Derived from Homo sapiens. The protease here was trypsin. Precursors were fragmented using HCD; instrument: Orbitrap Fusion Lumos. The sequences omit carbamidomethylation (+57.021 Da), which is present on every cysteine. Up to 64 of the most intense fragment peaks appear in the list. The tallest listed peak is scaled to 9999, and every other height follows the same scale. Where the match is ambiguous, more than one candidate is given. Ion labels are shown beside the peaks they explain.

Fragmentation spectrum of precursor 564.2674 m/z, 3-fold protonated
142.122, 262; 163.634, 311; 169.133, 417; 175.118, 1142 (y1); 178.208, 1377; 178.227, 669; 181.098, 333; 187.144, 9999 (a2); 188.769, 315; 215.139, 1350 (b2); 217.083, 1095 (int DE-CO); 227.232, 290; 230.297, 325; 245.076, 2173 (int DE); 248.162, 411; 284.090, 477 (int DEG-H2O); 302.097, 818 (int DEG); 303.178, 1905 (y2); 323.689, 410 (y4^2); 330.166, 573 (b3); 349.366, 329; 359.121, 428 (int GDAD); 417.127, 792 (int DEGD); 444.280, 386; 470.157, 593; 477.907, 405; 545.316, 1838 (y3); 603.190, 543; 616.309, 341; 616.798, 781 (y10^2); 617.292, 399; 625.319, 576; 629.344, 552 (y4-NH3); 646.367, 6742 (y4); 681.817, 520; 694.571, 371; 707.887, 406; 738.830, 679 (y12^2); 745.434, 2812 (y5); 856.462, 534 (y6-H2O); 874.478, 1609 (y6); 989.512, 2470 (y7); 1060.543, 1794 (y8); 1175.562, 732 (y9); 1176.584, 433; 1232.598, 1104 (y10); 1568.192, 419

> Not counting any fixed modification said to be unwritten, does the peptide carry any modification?
Yes, the peptide is modified: a diglycine remnant of ubiquitin on K12.

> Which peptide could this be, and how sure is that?
* TIDEGDADEVTK(gg)QR 0.99

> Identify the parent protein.
Lysine-specific demethylase 3B (KDM3B, Q7LBC6), residues 1589 to 1602.

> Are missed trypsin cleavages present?
No site was missed.

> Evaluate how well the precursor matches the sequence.
A theoretical m/z of 564.2675 puts the error at -0.1 ppm.